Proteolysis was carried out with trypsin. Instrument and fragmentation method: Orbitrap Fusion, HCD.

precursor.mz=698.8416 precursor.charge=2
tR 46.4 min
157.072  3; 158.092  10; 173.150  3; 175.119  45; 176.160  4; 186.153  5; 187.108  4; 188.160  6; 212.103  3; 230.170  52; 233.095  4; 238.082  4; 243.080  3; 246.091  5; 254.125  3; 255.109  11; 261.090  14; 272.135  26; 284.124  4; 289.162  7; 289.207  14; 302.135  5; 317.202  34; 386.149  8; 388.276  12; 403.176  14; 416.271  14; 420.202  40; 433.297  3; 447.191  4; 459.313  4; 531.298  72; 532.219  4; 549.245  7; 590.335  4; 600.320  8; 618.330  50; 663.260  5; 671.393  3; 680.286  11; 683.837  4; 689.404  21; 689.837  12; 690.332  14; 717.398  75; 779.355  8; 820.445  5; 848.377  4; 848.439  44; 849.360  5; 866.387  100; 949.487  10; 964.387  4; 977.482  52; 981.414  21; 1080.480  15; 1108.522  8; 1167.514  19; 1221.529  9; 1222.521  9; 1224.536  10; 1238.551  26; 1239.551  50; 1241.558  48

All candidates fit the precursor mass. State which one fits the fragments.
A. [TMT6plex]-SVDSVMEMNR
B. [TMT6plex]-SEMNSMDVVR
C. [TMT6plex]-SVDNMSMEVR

Choice A ([TMT6plex]-SVDSVMEMNR).

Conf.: 99%
Peaks accounted for:
y1-NH3 158.092
y1 175.119
int SV 187.108
cleaved tag 230.170
int ME-CO 233.095
int ME-H2O 243.080
int MN 246.091
int ME 261.090
y2-NH3 272.135
int VDS-H2O 284.124
y2 289.162
a1 289.207
int VDS 302.135
b1 317.202
a2 388.276
y3-NH3 403.176
b2 416.271
y3 420.202
int SVME 447.191
b3 531.298
y4-NH3 532.219
y4 549.245
a4 590.335
b4-H2O 600.320
b4 618.330
y5-NH3 663.260
y5 680.286
a5 689.404
parent-H2O++ 689.837
parent-NH3++ 690.332
b5 717.398
y6 779.355
a6 820.445
y7-H2O 848.377
b6 848.439
y7-NH3 849.360
y7 866.387
a7 949.487
y8-NH3 964.387
b7 977.482
y8 981.414
y9 1080.480
b8 1108.522